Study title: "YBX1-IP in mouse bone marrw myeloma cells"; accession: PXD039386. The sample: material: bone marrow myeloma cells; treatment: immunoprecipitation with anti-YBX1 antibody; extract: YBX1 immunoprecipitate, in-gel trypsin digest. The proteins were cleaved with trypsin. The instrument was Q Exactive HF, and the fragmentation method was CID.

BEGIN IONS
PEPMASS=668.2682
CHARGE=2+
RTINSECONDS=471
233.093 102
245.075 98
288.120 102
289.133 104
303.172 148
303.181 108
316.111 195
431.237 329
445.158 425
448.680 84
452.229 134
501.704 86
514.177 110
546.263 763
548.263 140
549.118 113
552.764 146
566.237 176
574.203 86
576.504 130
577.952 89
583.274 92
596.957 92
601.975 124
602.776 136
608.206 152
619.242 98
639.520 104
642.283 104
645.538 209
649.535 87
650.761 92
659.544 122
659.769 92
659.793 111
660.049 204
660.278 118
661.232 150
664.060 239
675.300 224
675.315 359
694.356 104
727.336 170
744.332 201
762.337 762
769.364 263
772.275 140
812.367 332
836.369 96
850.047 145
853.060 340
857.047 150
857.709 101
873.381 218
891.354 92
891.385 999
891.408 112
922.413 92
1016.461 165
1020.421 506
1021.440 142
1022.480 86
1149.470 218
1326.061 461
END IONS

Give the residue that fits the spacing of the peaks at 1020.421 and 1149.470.
gap=129.049; residue=glutamate (E); residue mass=129.043

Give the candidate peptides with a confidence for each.
DAEEESEDQAGR
ID confidence: near certain
Close rivals: none

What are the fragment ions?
[(303.181, "y3 +AGR"), (431.237, "y4 +Q"), (546.263, "y5 +D"), (675.300, "y6 +E"), (762.337, "y7 +S"), (891.385, "y8 +E"), (1020.421, "y9 +E"), (1149.470, "y10 +E"), (316.111, "b3 +DAE"), (445.158, "b4 +E"), (574.203, "b5 +E"), (661.232, "b6 +S"), (744.332, "y7-H2O"), (873.381, "y8-H2O"), (501.704, "y9-H2O 2+"), (566.237, "y10-H2O 2+"), (772.275, "b7-H2O"), (288.120, "a3")]

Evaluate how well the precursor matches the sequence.
m/z (calc) = 668.2684; error = -0.3 ppm.